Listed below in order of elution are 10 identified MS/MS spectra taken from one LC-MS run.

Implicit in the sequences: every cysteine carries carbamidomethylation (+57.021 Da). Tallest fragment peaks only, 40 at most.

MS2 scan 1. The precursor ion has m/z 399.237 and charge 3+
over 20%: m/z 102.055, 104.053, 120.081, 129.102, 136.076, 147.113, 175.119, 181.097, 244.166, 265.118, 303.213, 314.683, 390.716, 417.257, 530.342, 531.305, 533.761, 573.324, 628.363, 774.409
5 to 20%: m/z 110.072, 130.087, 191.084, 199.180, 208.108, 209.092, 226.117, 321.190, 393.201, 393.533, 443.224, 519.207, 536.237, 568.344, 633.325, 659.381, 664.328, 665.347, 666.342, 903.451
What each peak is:
- 175.119: y1
- 303.213: y2
- 531.305: y4
- 628.363: y5
- 314.683: y5^2+
- 568.344: b6
- 104.053: M immonium
Proposed sequence: KAVTPAPPMKR
How sure: 90%
Another precursor seems to contribute: KYEDEINKR (3+), giving y3 417.257, y4 530.342, b4 536.237, y5 659.381, y6 774.409, y7 903.451

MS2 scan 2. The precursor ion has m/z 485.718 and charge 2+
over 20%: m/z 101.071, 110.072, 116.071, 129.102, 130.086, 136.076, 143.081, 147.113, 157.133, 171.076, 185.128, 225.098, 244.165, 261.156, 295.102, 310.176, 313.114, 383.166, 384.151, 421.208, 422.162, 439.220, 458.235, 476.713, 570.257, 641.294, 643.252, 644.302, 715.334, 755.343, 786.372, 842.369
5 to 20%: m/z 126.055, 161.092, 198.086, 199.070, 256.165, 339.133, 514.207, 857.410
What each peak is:
- 147.113: y1
- 310.176: y2
- 439.220: y3
- 570.257: y4
- 641.294: y5
- 755.343: y6
- 842.369: y7
- 129.102: y1-18
- 130.086: y1-17
- 421.208: y3-18
- 198.086: b2-18
- 199.070: b2-17
- 313.114: b3-17
- 383.166: b4-18
- 384.151: b4-17
- 514.207: b5-18
- 643.252: b6-18
- 101.071: a1
- 476.713: prec-18^2+
- 136.076: Y immonium
Proposed sequence: QSNAMEYK
How sure: 99%

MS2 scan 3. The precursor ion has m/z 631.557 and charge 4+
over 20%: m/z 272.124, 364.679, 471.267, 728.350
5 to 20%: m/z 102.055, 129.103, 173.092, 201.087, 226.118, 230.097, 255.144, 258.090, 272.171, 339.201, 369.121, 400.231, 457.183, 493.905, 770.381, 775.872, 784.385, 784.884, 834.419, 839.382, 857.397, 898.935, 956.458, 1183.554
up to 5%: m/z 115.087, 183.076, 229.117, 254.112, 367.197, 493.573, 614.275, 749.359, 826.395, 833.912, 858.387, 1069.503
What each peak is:
- 272.171: y2
- 400.231: y3
- 471.267: y4
- 728.350: y6
- 364.679: y6^2+
- 857.397: y7
- 956.458: y8
- 201.087: b2
- 272.124: b3
- 614.275: b6
- 784.385: b16^2+
- 833.912: b17^2+
- 255.144: y2-17
- 839.382: y7-18
- 183.076: b2-18
- 254.112: b3-18
- 367.197: b4-18
- 775.872: b16-17^2+
- 102.055: a1
- 173.092: a2
- 226.118: internal QP
- 229.117: internal VE
- 230.097: internal PC-28
- 258.090: internal PC
- 457.183: internal PCAQ
- 784.884: b16^2+ iso1
- 834.419: b17^2+ iso1
Proposed sequence: EAALNDKKPGPGM[Oxidation]NGAVEPCAQPR
How sure: 90%

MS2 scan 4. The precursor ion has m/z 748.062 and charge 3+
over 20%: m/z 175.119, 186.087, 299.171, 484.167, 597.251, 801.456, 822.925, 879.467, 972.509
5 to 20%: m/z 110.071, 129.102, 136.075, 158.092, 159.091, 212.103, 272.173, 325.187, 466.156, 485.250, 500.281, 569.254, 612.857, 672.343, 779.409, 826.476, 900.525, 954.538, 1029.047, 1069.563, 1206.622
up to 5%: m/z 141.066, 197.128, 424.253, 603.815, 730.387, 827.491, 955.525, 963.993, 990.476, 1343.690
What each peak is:
- 175.119: y1
- 500.281: y4
- 826.476: y7
- 954.538: y8
- 1069.563: y9
- 1206.622: y10
- 603.815: y10^2+
- 1343.690: y11
- 672.343: y11^2+
- 779.409: y13^2+
- 822.925: y14^2+
- 879.467: y15^2+
- 972.509: y16^2+
- 1029.047: y17^2+
- 186.087: b2
- 299.171: b3
- 485.250: b4
- 963.993: y16-17^2+
- 158.092: a2
- 424.253: internal PTKP
- 110.071: H immonium
- 159.091: W immonium
Proposed sequence: NAIWLSTIHHDQPTKPLDR
How sure: 99%

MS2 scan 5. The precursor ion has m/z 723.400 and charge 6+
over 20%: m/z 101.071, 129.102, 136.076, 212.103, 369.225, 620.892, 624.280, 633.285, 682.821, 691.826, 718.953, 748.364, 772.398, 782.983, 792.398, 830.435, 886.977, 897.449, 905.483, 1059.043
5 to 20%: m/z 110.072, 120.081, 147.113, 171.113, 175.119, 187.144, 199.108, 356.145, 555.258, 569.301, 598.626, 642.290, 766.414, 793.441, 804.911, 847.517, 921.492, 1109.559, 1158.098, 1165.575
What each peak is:
- 147.113: y1
- 830.435: y13^2+
- 886.977: y14^2+
- 1059.043: y17^2+
- 1109.559: y18^2+
- 1158.098: y19^2+
- 772.398: y19^3+
- 620.892: b11^2+
- 718.953: b13^2+
- 782.983: b14^2+
- 129.102: y1-18
- 101.071: Q immonium
- 110.072: H immonium
- 136.076: Y immonium
Proposed sequence: KLIYTVVGRPIPVQQTLNPTSEQIEELHQTYLEELKK
How sure: 90%

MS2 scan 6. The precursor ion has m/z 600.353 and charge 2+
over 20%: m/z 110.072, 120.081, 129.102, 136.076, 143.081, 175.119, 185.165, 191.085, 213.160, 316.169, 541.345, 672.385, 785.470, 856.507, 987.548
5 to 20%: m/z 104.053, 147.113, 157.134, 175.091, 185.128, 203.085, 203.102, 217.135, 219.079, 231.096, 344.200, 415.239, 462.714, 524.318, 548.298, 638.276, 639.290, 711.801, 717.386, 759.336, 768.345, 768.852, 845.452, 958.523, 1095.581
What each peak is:
- 175.119: y1
- 541.345: y5
- 672.385: y6
- 785.470: y7
- 856.507: y8
- 987.548: y9
- 213.160: b2
- 344.200: b3
- 415.239: b4
- 524.318: y5-17
- 185.165: a2
- 157.134: internal AL-28
- 175.091: internal MA-28
- 185.128: internal AL
- 203.085: internal MA
- 316.169: internal MAL
- 104.053: M immonium
Proposed sequence: LVMALMPVGLR
How sure: 99%

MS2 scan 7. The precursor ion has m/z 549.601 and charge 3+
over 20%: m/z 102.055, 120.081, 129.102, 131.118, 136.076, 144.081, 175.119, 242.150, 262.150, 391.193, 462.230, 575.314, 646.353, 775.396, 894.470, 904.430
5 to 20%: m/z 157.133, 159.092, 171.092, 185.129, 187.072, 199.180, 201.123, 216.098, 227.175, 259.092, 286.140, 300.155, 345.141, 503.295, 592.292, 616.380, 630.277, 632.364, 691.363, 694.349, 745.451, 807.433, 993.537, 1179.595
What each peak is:
- 175.119: y1
- 262.150: y2
- 391.193: y3
- 462.230: y4
- 575.314: y5
- 646.353: y6
- 775.396: y7
- 904.430: y8
- 187.072: b2
- 286.140: b3
- 630.277: b6
- 157.133: internal AL-28
- 185.129: internal AL
- 216.098: internal SQ
- 259.092: internal EE
- 345.141: internal SQE
- 102.055: E immonium
Proposed sequence: ADVSQELEEALAESR
How sure: 99%

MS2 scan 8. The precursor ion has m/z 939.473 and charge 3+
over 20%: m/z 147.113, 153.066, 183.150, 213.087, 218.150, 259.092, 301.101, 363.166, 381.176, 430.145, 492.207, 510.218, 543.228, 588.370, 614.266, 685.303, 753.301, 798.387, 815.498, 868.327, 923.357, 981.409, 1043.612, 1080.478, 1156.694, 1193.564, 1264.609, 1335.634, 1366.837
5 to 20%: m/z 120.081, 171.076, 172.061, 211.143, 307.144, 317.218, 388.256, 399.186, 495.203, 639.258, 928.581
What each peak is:
- 147.113: y1
- 218.150: y2
- 317.218: y3
- 388.256: y4
- 588.370: y6
- 815.498: y8
- 928.581: y9
- 1043.612: y10
- 1156.694: y11
- 1366.837: y13
- 399.186: b4
- 381.176: b4-18
- 510.218: b5-18
Proposed sequence: [Gln->pyro-Glu]-QVSTEPSSTSSSSSDPILDLNISLAVAK
How sure: 90%

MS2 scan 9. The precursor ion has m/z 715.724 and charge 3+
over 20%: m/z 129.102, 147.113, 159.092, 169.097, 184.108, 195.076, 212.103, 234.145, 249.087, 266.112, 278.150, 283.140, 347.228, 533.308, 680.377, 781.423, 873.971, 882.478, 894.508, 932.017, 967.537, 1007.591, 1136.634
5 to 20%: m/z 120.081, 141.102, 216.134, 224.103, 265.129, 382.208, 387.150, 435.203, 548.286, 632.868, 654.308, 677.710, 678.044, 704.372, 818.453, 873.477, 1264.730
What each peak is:
- 147.113: y1
- 234.145: y2
- 347.228: y3
- 533.308: y4
- 680.377: y5
- 781.423: y6
- 894.508: y7
- 1007.591: y8
- 1136.634: y9
- 1264.730: y10
- 632.868: y10^2+
- 818.453: y13^2+
- 882.478: y14^2+
- 932.017: y15^2+
- 967.537: y16^2+
- 677.710: y17^3+
- 212.103: b2
- 283.140: b3
- 382.208: b4
- 129.102: y1-18
- 216.134: y2-18
- 873.477: y14-18^2+
- 873.971: y14-17^2+
- 195.076: b2-17
- 265.129: b3-18
- 266.112: b3-17
- 184.108: a2
- 141.102: internal PA-28
- 169.097: internal PA
- 387.150: internal QEE
- 435.203: internal TFW
- 548.286: internal ITFW
- 654.308: internal PAVQEE
- 120.081: F immonium
- 159.092: W immonium
- 678.044: y17^3+ iso1
Proposed sequence: NPAVQEEIKEIITFWLSK
How sure: 99%

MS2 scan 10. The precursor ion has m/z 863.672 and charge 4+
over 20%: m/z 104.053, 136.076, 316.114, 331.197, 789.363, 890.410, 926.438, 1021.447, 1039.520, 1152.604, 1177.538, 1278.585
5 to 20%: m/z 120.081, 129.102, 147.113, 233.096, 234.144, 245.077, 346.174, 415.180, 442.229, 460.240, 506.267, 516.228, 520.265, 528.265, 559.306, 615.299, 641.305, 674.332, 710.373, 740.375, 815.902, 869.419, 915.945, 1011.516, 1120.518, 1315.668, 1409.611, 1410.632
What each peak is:
- 147.113: y1
- 234.144: y2
- 331.197: y3
- 460.240: y4
- 559.306: y5
- 674.332: y6
- 789.363: y7
- 890.410: y8
- 1021.447: y9
- 1120.518: y10
- 1177.538: y11
- 1278.585: y12
- 1409.611: y13
- 641.305: b5
- 740.375: b6
- 869.419: b7
- 926.438: b8
- 1039.520: b9
- 520.265: b9^2+
- 1152.604: b10
- 1315.668: b11
- 815.902: b14^2+
- 915.945: b16^2+
- 129.102: y1-18
- 442.229: y4-18
- 233.096: internal MT
- 245.077: internal DE
- 316.114: internal DEA
- 415.180: internal DEAV
- 104.053: M immonium
- 120.081: F immonium
- 136.076: Y immonium
Proposed sequence: LENHFVEGLLYSLDEAVIMTGVMTDDVEPSK
How sure: 99%

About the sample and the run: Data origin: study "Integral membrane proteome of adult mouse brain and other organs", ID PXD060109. Taxon: Mus musculus. The sample: genotype: wild type; material: kidney; extract: integral membrane fraction (carbonate-extracted); time: adult. The sample was digested using trypsin.